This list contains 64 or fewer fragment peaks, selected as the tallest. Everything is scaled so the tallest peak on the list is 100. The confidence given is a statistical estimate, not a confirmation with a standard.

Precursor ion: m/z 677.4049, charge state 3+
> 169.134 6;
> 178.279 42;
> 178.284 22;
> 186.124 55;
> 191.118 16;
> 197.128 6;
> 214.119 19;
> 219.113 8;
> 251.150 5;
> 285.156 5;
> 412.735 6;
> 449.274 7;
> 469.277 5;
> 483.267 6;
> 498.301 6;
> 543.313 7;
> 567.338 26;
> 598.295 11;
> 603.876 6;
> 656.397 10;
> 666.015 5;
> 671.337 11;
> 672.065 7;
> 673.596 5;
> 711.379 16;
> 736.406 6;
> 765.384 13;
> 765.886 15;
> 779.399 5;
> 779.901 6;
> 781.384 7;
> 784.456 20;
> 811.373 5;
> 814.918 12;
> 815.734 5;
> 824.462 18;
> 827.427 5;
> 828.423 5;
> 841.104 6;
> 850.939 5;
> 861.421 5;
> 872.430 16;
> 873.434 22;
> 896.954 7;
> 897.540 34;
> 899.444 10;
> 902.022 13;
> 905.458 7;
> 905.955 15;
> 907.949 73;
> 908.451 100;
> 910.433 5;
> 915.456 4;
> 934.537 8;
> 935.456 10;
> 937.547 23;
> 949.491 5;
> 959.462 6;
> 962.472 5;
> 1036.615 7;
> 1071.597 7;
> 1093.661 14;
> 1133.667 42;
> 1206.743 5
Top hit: KVSDILQLPVLLLDQHAK (prob. 50%); alternatively KVSDLLQLPVLLLDQHAK (prob. 50%)
Mass alone cannot separate the I and L versions.
Observed mass: 2029.193 Da
Labelled peaks (top candidate): y4 = 483.267, y5 +D = 598.295, y6 +L = 711.379, y7 +L = 824.462, y7++ = 412.735, y8 +L = 937.547, y8++ = 469.277, y9 +V = 1036.615, y10 +P = 1133.667, y10++ = 567.338, y16++ = 902.022, b5 = 543.313, b6 +L = 656.397, b7 +Q = 784.456, b8 +L = 897.540, b8++ = 449.274, b10 +PV = 1093.661, b11 +L = 1206.743, b11++ = 603.876

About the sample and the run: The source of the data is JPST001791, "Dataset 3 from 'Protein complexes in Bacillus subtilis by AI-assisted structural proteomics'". Species of origin: Bacillus subtilis subsp. subtilis str. 168. Sample conditions: strain: 168; material: cells, soluble proteome; treatment: in-cell crosslinking with DSSO; extract: crosslinked peptides enriched by cation exchange and size exclusion chromatography. Digest: trypsin. The mass spectrometer used for acquisition was Orbitrap Fusion Lumos.